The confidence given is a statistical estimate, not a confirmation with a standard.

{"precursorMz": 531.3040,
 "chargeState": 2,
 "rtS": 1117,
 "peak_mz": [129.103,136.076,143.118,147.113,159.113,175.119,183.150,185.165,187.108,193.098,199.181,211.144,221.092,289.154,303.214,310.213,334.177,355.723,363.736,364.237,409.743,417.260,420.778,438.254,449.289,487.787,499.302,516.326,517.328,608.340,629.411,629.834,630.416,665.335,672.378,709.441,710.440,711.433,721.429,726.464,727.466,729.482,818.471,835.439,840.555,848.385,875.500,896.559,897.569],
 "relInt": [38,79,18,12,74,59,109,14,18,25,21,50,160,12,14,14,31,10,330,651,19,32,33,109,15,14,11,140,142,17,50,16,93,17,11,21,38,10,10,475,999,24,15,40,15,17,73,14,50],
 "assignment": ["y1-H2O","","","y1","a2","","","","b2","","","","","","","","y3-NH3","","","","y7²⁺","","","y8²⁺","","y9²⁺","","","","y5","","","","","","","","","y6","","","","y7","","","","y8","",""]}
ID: SVGPLKEFGK - 90%
Molecular formula: C49H80N12O14
Calculated mass: 1060.5917 Da
Error: +1.6 ppm
Explained intensity: 10%
Cleavages seen: 6 of 9
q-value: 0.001
Protein's organism: Methanococcus maripaludis
Measured neutral mass: 1060.593 Da
Specificity: one end was not made by the enzyme
Order taken from the database: K6-G9

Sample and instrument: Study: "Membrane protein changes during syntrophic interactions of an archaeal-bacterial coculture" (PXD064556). The study covers Nitratidesulfovibrio vulgaris str. Hildenborough and Methanococcus maripaludis S2. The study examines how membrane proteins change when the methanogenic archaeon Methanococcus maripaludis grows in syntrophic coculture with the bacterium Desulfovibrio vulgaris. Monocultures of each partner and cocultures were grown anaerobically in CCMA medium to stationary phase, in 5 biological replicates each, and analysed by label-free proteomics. Conditions of this sample: treatment: monoculture; material: whole cells; medium: CCMA medium, anaerobic, 37 °C; time: stationary phase. The proteins were cleaved with trypsin. The spectra come from Orbitrap Exploris 480, and fragmentation was by HCD.